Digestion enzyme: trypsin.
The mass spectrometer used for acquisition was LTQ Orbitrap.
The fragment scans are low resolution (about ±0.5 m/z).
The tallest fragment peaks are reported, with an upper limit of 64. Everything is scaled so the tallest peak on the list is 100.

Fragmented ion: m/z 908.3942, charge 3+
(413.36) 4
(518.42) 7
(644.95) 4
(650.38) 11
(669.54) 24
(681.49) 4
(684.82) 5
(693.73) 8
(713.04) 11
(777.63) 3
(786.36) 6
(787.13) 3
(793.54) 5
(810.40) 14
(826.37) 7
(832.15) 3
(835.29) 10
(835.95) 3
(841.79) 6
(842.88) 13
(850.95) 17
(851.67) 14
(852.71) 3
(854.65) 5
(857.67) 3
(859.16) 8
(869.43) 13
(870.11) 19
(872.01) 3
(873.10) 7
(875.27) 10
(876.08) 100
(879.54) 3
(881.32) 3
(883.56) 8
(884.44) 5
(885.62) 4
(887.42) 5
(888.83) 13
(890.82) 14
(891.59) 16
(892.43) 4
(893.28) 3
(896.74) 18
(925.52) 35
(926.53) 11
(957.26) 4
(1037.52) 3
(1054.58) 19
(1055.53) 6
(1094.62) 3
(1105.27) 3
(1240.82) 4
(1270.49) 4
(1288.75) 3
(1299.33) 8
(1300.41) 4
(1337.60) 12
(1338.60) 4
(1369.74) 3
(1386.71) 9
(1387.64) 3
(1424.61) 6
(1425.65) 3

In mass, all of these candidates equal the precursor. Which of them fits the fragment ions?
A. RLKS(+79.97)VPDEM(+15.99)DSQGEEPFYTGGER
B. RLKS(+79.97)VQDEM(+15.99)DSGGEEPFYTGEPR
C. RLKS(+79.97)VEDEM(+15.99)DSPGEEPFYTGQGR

Answer: C
The b and y ion matches total 7 for A, 8 for B and 16 for C.

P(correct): 95%
Fragment matches: 518.42 (y5), 644.95 (b11-H3PO4++), 650.38 (b10++), 669.54 (y12++), 681.49 (y6), 693.73 (b11++ or b12-H3PO4++), 713.04 (y13++), 793.54 (b6), 810.40 (b7-H3PO4 or y7-H2O), 876.08 (parent-H3PO4+++), 890.82 (b15-H2O++), 925.52 (y8), 926.53 (y8 isotope), 1054.58 (y9), 1055.53 (y9 isotope), 1105.27 (b19-H3PO4++), 1288.75 (b11-H3PO4), 1337.60 (y12), 1338.60 (y12 isotope), 1386.71 (b11), 1387.64 (b11 isotope), 1424.61 (y13), 1425.65 (y13 isotope)